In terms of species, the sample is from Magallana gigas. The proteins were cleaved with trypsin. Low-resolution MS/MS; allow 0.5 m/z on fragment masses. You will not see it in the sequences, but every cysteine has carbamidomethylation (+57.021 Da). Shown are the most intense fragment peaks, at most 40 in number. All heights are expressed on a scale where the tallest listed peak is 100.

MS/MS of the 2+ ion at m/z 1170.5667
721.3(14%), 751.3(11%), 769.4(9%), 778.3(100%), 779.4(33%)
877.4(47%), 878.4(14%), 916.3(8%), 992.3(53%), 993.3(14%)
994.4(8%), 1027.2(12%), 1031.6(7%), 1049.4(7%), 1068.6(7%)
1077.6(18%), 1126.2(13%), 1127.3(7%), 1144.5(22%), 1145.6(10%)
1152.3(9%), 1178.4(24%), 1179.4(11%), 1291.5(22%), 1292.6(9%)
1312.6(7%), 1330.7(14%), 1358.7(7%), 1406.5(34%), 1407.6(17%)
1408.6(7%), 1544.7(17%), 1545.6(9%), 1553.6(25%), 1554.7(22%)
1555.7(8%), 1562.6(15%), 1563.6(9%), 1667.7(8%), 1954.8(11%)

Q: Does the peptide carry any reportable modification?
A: No reportable modification.

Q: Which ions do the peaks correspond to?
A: 721.3 is y6; 778.3 is y7; 877.4 is y8; 992.3 is y9; 1178.4 is y10; 1291.5 is y11; 1406.5 is y12; 1553.6 is y13; 1027.2 is y18(2+); 1077.6 is y19(2+); 1049.4 is b10; 1562.6 is b14; 1068.6 is y19-H2O(2+); 769.4 is b8-H2O; 916.3 is b9-H2O; 1031.6 is b10-H2O; 1144.5 is b11-H2O; 1330.7 is b12-H2O; 1544.7 is b14-H2O; 779.4 is y7+i; 878.4 is y8+i; 993.3 is y9+i; 1145.6 is b11-H2O+i; 1179.4 is y10+i; 1292.6 is y11+i; 1407.6 is y12+i; 1545.6 is b14-H2O+i; 1554.7 is y13+i; 1563.6 is b14+i

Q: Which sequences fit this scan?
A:
* SVTIGDTLFDIWDVGGSELCR (near certain, 99%)